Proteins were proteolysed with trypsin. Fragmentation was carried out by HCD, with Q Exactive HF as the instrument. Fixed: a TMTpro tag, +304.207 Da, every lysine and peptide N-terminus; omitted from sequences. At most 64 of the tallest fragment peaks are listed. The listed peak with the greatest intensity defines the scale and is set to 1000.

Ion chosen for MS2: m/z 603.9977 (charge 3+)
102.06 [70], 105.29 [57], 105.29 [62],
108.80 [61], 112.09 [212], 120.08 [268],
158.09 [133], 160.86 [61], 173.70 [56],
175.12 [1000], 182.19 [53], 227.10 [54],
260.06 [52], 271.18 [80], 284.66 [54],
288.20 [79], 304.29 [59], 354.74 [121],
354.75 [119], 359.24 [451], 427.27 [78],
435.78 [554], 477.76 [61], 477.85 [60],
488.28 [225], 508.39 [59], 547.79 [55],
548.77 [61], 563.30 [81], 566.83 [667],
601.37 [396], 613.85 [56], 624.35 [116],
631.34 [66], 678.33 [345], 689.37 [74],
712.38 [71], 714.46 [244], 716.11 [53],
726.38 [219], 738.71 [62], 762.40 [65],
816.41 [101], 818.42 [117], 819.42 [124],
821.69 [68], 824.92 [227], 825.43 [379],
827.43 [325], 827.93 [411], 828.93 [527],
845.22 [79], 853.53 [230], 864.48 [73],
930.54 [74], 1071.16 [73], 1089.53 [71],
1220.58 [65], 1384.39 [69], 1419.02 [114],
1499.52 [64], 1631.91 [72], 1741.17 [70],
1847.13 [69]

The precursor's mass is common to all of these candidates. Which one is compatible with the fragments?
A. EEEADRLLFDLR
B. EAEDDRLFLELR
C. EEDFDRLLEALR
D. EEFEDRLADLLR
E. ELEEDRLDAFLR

C; EEDFDRLLEALR.

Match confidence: very strong
Explained peaks: 102.06 -> imm. E, 112.09 -> imm. R-NH3, 120.08 -> imm. F, 158.09 -> y(1)-NH3, 175.12 -> y(1), 271.18 -> y(2)-NH3, 288.20 -> y(2), 359.24 -> y(3), 427.27 -> y(7)-NH3²⁺, 435.78 -> y(7)²⁺, 488.28 -> y(4), 548.77 -> b(6)²⁺, 563.30 -> b(2), 566.83 -> y(9)²⁺, 601.37 -> y(5), 624.35 -> y(10)²⁺, 678.33 -> b(3), 714.46 -> y(6), 726.38 -> b(9)²⁺, 853.53 -> y(7)-NH3